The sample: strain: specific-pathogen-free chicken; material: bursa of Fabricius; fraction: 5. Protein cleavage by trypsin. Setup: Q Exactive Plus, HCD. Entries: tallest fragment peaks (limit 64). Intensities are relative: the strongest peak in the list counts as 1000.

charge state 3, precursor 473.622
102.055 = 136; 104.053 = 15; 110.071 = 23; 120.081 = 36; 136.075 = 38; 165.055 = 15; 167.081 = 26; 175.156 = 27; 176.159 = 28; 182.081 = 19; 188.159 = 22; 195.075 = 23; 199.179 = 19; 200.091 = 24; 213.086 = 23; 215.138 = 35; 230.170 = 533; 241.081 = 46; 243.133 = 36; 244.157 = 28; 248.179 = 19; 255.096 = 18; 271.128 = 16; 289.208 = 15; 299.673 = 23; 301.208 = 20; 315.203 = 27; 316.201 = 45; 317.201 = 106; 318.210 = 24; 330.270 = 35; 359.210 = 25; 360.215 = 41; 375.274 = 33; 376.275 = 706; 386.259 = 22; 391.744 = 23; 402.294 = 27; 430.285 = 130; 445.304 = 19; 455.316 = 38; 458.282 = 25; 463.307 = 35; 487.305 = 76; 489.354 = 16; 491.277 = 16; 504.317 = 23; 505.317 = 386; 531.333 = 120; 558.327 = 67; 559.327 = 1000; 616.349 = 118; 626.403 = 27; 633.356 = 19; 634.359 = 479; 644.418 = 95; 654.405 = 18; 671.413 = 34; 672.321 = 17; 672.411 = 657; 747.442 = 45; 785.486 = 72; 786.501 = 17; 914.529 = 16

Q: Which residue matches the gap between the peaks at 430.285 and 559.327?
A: Gap 129.042: glutamate (E), residue mass 129.043.

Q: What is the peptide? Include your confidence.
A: [TMT6plex]-SLELIEEK[TMT6plex]
Posterior probability: 99%

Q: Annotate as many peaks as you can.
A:
ion	m/z
imm(E)	102.055
LE-28 internal	215.138
whole tag	230.170
LE internal	243.133
y2-18^2	244.157
a1	289.208
b1	317.201
y1	376.275
a2	402.294
b2	430.285
y2-18	487.305
y2	505.317
a3	531.333
b3	559.327
y3-18	616.349
y3	634.359
a4	644.418
b4-18	654.405
b4	672.411
y4	747.442
b6	914.529

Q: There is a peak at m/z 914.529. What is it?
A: The ion observed at m/z 914.529 is b6. It represents the first 6 residues (SLELIE), charge 1+.